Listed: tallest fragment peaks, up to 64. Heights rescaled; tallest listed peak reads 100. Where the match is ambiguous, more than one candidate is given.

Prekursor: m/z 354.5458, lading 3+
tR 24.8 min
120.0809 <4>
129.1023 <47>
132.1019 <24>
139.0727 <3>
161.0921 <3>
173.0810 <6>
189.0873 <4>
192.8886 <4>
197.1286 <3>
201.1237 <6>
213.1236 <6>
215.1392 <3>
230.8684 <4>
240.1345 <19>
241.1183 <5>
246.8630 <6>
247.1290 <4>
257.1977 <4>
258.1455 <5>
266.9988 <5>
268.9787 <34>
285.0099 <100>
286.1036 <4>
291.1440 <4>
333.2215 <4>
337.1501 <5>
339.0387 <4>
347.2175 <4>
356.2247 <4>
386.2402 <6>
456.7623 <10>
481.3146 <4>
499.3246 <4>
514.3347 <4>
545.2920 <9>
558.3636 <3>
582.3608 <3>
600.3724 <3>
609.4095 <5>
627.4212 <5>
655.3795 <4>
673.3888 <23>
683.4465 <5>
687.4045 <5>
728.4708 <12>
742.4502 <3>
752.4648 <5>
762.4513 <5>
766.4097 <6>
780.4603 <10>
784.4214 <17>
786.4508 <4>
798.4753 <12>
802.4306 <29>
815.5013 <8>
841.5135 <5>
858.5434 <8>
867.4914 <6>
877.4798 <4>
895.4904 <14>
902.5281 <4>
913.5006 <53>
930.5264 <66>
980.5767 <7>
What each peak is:
ion	m/z
y1	132.1019
y2	247.1290
b2	258.1455
b3	386.2402
b4	514.3347
b5	627.4212
b6	728.4708
b7	815.5013
b8	930.5264
b2-H2O	240.1345
b2-NH3	241.1183
b5-H2O	609.4095
b6-NH3²⁺	356.2247
b7-NH3	798.4753
b8-NH3	913.5006
b8-H2O²⁺	456.7623
a8	902.5281
internal-EKKL	499.3246
Best match: KEKKLTSDL, high
Modifications: none
Calculated mass: 1060.6128 Da
Share of listed intensity explained: 36%
Cleavages seen: 7 of 8
Source protein: Ribosome-binding protein 1 (RRBP1, Q9P2E9)
Taxon: Homo sapiens
Observed mass: 1060.616 Da
Residues whose order the peaks leave open: K1-E2

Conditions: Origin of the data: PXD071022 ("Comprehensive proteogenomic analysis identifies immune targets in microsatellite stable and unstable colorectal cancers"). Material from Homo sapiens was analysed. The sample: material: primary tumor tissue (large intestine); clinical group: colorectal adenocarcinoma; extract: HLA class I peptides (W6/32 immunoprecipitation). Measurement was carried out with no protease digestion. The mass spectrometer was Orbitrap Ascend.